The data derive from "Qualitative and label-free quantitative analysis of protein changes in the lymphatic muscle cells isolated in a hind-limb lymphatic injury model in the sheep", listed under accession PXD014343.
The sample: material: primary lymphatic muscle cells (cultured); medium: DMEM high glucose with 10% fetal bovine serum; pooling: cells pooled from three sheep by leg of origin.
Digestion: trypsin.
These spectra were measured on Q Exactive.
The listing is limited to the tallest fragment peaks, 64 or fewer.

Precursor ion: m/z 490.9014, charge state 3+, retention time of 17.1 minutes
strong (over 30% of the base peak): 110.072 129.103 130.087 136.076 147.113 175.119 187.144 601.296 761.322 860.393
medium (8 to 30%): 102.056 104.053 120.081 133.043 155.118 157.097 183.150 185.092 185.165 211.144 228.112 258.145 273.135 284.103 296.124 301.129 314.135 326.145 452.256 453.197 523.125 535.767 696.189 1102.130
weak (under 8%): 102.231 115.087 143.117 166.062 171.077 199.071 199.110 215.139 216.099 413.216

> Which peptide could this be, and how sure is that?
SPESPIVC(+57.02)TSHEK [0.99]

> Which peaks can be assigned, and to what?
102.056 is Imm-E, 110.072 is Imm-H, 129.103 is y1-H2O, 130.087 is y1-NH3, 133.043 is Imm-C(cam), 147.113 is y1, 157.097 is a2, 183.150 is int PI-CO, 185.092 is b2, 211.144 is int PI, 258.145 is y2-H2O, 296.124 is b3-H2O, 314.135 is b3, 326.145 is int TSH, 413.216 is y3, 535.767 is y9^2, 601.296 is y5, 761.322 is y6, 860.393 is y7

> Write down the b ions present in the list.
b2 and b3.